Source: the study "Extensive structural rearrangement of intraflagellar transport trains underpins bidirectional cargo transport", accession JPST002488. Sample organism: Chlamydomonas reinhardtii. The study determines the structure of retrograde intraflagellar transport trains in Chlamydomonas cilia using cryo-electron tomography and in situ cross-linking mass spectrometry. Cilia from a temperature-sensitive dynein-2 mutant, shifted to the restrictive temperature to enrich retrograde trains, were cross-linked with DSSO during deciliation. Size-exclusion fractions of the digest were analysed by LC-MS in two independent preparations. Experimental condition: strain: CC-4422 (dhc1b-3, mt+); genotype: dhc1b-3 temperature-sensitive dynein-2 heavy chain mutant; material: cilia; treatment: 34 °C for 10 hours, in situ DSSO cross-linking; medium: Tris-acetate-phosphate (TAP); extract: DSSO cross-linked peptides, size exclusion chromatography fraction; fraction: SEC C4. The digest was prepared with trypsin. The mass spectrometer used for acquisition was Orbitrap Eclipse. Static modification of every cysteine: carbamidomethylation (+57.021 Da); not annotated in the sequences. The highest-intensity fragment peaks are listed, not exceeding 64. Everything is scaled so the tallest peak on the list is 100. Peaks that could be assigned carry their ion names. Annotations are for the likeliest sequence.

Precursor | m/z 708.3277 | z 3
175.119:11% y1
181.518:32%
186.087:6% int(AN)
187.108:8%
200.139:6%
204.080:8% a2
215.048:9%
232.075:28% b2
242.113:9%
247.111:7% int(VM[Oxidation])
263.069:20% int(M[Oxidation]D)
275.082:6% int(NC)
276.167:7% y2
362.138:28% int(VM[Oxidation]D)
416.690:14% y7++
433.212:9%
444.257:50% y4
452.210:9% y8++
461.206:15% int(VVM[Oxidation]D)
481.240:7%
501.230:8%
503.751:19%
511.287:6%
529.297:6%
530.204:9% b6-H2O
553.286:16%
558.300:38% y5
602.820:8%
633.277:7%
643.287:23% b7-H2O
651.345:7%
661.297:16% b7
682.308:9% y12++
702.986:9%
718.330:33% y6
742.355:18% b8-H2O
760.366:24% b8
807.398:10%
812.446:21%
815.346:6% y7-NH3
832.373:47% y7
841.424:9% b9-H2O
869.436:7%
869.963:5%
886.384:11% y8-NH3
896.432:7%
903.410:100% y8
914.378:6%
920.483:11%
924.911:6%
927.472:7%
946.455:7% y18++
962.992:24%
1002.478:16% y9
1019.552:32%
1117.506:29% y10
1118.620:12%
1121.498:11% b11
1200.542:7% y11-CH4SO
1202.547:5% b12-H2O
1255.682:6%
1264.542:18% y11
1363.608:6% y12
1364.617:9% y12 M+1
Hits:
  ACTGGTIVVM[Oxidation]DVANCNPATR - 99%
Modifications: oxidation on M10 | Formula: C84H143N27O31S3 | Monoisotopic mass: 2121.9605 Da | Precursor error: +0.3 ppm | Bond coverage: 13 of 19 | From protein: Nephrocystin 3-like N-terminal domain-containing protein (CHLRE_01g039500v5, A0A2K3E799) | Residues: 186-205 | Organism: Chlamydomonas reinhardtii
Probable second peptide in the scan: AKADDPSALHVVLFQEVER, 3+, precursor 708.71. Ions: b2 200.139, b5 501.230, y6 807.398, b9 869.436, y7 920.483, y8 1019.552, y9 1118.620, y10 1255.682